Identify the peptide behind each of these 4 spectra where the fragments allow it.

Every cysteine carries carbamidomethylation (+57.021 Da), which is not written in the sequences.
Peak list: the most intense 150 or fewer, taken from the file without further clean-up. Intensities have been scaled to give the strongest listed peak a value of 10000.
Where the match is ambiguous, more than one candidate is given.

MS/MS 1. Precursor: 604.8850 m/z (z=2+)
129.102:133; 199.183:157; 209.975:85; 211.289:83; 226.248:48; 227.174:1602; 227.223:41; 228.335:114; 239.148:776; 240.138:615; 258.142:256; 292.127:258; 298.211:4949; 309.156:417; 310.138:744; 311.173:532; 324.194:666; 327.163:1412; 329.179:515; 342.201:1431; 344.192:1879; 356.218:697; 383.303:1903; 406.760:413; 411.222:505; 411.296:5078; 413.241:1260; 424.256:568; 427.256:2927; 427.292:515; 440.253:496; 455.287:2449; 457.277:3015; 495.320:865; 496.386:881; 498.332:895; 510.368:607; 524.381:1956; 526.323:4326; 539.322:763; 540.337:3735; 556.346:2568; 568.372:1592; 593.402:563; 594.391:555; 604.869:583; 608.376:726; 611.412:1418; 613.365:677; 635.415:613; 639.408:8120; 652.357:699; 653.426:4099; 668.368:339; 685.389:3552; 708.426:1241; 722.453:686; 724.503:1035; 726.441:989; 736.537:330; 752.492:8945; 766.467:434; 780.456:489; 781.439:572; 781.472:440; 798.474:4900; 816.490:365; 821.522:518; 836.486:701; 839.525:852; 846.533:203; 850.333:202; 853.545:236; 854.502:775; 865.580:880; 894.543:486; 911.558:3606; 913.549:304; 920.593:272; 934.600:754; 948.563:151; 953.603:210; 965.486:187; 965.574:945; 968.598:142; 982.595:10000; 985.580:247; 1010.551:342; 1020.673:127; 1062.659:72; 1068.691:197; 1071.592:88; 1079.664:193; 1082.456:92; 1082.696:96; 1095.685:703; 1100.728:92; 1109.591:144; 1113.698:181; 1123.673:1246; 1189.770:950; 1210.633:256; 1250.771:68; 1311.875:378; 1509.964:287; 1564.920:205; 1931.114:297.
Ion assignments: y1-H2O (129.102); a2 (199.183); b2 (227.174); y2-NH3 (258.142); b3 (298.211); int(LS[Dehydrated]Q) (311.173); int(LEV-H2O) (324.194); y3-NH3 (327.163); int(LEV) (342.201); y3 (344.192); int(LLE) (356.218); a4 (383.303); int(EVLS[Dehydrated]) (411.222); b4 (411.296); int(ALLE) (427.256); y4-NH3 (440.253); int(LLEV) (455.287); y4 (457.277); a5 (496.386); b5 (524.381); y5-NH3 (539.322); y5 (556.346); b6-H2O (635.415); b6 (653.426); y6-NH3 (668.368); y6 (685.389); a7 (724.503); b7 (752.492); y7-H2O (780.456); y7-NH3 (781.439); y7 (798.474); b8 (865.580); y8 (911.558); b9 (934.600); y9-NH3 (965.574); y9 (982.595); b10 (1062.659); y10 (1095.685)
Sequence: LIALLEVLS[Dehydrated]QK
Chance of being right: 55%
Observed mass: 1207.755 Da

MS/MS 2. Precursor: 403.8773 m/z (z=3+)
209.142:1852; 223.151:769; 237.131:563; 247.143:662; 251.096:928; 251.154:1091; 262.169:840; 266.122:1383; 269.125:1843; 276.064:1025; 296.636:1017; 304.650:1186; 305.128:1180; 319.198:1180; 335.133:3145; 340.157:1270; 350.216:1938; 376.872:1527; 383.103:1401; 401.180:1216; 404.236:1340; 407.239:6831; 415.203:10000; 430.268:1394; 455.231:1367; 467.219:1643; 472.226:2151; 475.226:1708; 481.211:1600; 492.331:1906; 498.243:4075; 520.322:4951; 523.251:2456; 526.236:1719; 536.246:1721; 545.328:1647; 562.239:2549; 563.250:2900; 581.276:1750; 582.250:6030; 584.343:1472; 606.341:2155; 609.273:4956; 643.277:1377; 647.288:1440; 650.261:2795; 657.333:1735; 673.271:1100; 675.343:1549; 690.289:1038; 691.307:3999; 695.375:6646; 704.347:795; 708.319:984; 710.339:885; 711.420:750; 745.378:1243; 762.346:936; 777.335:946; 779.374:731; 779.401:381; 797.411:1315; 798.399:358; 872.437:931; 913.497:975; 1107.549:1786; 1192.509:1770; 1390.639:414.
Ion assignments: a2 (209.142); b2 (237.131); b3 (350.216); b4 (407.239); y4 (415.203); y5-CH4SO (498.243); b5 (520.322); y5 (562.239); y6-NH3 (673.271); y6 (690.289)
Sequence: HVIGLQM[Oxidation]GS[Dehydrated]NR
Chance of being right: 85%
Observed mass: 1208.610 Da

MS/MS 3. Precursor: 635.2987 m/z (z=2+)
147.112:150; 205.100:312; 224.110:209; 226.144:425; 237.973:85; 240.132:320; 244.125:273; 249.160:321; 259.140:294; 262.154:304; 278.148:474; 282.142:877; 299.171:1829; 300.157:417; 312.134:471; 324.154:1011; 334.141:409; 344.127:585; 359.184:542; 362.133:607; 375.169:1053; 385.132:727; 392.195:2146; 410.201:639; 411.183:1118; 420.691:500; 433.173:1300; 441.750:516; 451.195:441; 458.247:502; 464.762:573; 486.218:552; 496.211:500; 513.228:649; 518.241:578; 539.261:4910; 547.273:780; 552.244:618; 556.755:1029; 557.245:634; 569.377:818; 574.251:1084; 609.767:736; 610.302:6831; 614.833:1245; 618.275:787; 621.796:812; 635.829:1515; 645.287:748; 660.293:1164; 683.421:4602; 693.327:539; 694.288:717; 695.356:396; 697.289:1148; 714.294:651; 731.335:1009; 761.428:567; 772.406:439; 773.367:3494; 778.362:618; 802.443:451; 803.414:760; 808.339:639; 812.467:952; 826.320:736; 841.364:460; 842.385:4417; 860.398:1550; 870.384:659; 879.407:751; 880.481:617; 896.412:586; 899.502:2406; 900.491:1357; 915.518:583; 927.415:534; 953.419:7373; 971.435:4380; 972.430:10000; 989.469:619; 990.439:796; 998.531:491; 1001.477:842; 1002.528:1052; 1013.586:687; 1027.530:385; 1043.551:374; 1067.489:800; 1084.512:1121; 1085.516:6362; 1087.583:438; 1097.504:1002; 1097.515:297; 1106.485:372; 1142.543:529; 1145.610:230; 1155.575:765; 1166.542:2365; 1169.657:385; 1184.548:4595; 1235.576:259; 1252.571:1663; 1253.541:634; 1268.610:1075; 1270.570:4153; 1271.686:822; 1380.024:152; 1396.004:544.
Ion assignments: y1 (147.112); b3-NH3 (282.142); b3 (299.171); int(ES[Dehydrated]Y) (362.133); y3-NH3 (375.169); y3 (392.195); b4-H2O (410.201); b4-NH3 (411.183); int(ES[Dehydrated]YA) (433.173); int(S[Dehydrated]YAF) (451.195); y8++ (486.218); y4 (539.261); y5 (610.302); b6 (660.293); b7 (731.335); y6 (773.367); y7 (842.385); b8-H2O (860.398); y8-H2O (953.419); y8 (971.435); y9-NH3 (1067.489); y9 (1084.512)
Sequence: NALES[Dehydrated]YAFNMK
Chance of being right: 60%
Lower-ranked matches: NALE[Dehydrated]SYAFNMK (30%)
Observed mass: 1268.583 Da

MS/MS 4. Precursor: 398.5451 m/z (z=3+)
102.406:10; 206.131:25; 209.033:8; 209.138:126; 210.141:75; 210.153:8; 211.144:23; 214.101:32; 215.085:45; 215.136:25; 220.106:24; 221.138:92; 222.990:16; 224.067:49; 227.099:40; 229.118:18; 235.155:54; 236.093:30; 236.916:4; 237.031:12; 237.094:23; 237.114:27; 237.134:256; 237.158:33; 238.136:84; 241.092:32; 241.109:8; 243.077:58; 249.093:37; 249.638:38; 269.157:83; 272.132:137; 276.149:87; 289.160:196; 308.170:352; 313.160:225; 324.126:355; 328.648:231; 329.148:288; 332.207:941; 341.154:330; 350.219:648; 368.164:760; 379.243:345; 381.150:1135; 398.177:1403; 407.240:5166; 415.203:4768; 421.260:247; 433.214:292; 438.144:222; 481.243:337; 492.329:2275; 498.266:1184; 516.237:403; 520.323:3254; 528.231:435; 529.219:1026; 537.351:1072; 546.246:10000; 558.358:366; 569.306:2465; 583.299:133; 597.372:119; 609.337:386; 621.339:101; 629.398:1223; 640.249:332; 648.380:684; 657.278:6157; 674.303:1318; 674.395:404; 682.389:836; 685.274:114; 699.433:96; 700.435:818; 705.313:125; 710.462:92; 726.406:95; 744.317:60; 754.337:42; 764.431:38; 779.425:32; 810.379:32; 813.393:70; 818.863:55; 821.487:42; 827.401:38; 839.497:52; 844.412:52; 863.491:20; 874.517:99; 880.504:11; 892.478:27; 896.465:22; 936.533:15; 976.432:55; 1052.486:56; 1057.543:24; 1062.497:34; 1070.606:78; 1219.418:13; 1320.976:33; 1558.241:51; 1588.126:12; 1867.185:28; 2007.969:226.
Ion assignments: a2 (209.138); b2 (237.134); b2 13C (238.136); int(GS[Dehydrated]N) (241.092); y2-NH3 (272.132); y2 (289.160); y6-H2O++ (328.648); b3-H2O (332.207); y3-NH3 (341.154); b3 (350.219); a4 (379.243); b4 (407.240); y4 (415.203); a5 (492.329); b5 (520.323); y5-H2O (528.231); y5-NH3 (529.219); y5 (546.246); b6 (648.380); y6-NH3 (657.278); y6 (674.303); b7 (779.425); y8 (844.412)
Sequence: HVIGLQMGS[Dehydrated]NR
Chance of being right: 90%
Observed mass: 1192.613 Da

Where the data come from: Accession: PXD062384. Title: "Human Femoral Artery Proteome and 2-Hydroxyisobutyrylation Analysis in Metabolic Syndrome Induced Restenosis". This sample is of Homo sapiens origin. The sample was digested using trypsin. The mass spectrometer was timsTOF Pro. Fragment m/z values are singly charged equivalents where a charge could be assigned, and as recorded otherwise.